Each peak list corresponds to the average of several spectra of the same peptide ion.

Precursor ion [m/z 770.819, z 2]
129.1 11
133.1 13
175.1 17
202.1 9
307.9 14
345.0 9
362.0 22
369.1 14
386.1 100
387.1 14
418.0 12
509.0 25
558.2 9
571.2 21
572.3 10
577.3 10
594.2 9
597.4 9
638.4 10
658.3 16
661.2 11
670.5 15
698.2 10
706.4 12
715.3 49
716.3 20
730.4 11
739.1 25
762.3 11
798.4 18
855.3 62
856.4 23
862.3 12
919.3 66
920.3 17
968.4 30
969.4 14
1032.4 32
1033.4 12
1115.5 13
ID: NSC[Carbamidomethyl]M[Oxidation]LGM[Oxidation]GSGQPNR
Estimated probability: 99%
Modifications: carbamidomethylation on C3, oxidation on M4 and oxidation on M7
Formula: C57H97N21O23S3
Share of listed intensity explained: 63%
Cleavages seen: 10 of 13
Residues whose order the peaks leave open: N1-S2, G10-Q11, P12-N13
Peak annotations: 175.1 -> y1 | 202.1 -> b2 | 345.0 -> b3-NH3 | 362.0 -> b3 | 369.1 -> y3-NH3 | 386.1 -> y3 | 387.1 -> y3 13C | 509.0 -> b4 | 571.2 -> y5 | 572.3 -> y5 13C | 594.2 -> a5 | 658.3 -> y6 | 661.2 -> b6-H2O | 670.5 -> y12++ | 698.2 -> y7-NH3 | 715.3 -> y7 | 716.3 -> y7 13C | 862.3 -> y8 | 919.3 -> y9 | 920.3 -> y9 13C | 1032.4 -> y10 | 1033.4 -> y10 13C

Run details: Species of origin: Zea mays. Note that fragmentation was by HCD. Fragments were measured at unit resolution, so match them within 0.5 m/z.